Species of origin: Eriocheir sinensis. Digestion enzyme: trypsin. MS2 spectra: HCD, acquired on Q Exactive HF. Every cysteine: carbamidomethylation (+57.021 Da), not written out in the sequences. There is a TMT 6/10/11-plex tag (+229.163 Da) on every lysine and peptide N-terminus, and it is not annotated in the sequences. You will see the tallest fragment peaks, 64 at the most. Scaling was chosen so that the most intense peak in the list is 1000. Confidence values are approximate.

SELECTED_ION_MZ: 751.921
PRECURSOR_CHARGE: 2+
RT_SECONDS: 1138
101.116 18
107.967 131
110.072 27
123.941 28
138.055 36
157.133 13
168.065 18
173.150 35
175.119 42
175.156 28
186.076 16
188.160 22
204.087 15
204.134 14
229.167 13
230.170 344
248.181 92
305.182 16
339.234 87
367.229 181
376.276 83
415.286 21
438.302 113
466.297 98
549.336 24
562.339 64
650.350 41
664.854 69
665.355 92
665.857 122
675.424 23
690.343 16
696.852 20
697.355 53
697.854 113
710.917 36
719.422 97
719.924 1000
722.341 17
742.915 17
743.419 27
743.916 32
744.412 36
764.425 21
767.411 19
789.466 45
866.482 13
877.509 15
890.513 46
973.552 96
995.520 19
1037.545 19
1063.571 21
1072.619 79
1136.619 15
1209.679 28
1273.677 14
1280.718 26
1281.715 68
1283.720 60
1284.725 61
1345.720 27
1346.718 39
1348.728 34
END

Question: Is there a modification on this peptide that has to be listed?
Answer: Yes - oxidation on M3.

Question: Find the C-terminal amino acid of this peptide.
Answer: Lysine (K).

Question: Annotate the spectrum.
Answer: 110.072 -> immonium H; 230.170 -> cleaved tag; 339.234 -> a1; 367.229 -> b1; 376.276 -> y1; 438.302 -> a2; 466.297 -> b2; 549.336 -> b3-CH4SO; 562.339 -> y3; 675.424 -> y4; 719.924 -> prec-CH4SO^2+; 742.915 -> prec-H2O^2+; 743.419 -> prec-H2O^2+ 13C; 743.916 -> prec-H2O^2+ 13C2; 744.412 -> prec-H2O^2+ 13C3; 764.425 -> b5-CH4SO; 789.466 -> y5; 877.509 -> b6-CH4SO; 890.513 -> y6; 973.552 -> y7-CH4SO; 1037.545 -> y7; 1063.571 -> b8-CH4SO; 1072.619 -> y8-CH4SO; 1136.619 -> y8

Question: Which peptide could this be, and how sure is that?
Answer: {"HVM(+15.99)TNLGEK": 0.99}

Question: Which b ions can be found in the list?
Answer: b1 and b2.

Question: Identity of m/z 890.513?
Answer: That's y6 at m/z 890.513, in other words the last 6 residues (TNLGEK), charge 1+.

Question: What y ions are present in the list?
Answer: y1, y3, y4, y5, y6, y7 and y8.